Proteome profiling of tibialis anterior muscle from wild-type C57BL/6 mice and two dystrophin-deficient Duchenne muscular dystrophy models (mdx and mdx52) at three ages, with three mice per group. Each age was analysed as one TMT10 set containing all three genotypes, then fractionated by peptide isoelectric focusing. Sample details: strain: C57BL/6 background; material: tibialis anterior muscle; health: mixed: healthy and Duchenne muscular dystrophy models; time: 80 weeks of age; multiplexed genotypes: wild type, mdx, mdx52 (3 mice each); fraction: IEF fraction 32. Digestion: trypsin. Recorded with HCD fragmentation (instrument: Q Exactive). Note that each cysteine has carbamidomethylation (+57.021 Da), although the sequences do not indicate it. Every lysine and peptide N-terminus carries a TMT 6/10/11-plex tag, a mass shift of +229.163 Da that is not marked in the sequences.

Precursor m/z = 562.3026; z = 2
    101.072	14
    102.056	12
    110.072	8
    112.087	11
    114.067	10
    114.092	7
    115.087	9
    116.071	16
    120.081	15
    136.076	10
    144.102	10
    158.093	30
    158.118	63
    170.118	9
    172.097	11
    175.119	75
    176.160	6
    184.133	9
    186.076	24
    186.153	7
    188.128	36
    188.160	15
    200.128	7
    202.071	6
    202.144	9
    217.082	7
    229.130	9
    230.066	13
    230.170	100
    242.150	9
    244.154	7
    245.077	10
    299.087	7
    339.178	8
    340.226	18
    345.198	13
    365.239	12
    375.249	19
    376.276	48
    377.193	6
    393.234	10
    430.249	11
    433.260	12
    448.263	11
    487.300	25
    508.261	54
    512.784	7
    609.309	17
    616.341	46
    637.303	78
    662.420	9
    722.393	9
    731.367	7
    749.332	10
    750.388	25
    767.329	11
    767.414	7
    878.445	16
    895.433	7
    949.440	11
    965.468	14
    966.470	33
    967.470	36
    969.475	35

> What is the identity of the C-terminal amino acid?
That is arginine (R).

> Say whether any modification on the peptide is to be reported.
Negative.

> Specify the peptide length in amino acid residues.
7 amino acid residues.

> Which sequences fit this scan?
YDELQAR (99%)

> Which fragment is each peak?
101.072 Imm-Q; 102.056 Imm-E; 112.087 Imm-R-NH3; 136.076 Imm-Y; 158.093 y_1-NH3; 175.119 y_1; 229.130 y_2-NH3; 230.170 cleaved tag; 244.154 y_4++; 365.239 a_1; 393.234 b_1; 487.300 y_4; 508.261 b_2; 609.309 a_3; 616.341 y_5; 637.303 b_3; 722.393 a_4; 731.367 y_6; 750.388 b_4; 878.445 b_5

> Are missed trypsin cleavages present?
Zero.

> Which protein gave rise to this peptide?
Golgin subfamily A member 3 (Golga3, P55937), residues 743 to 749.

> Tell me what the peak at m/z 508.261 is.
At m/z 508.261: b_2, corresponding to the first 2 residues (YD), charge 1+.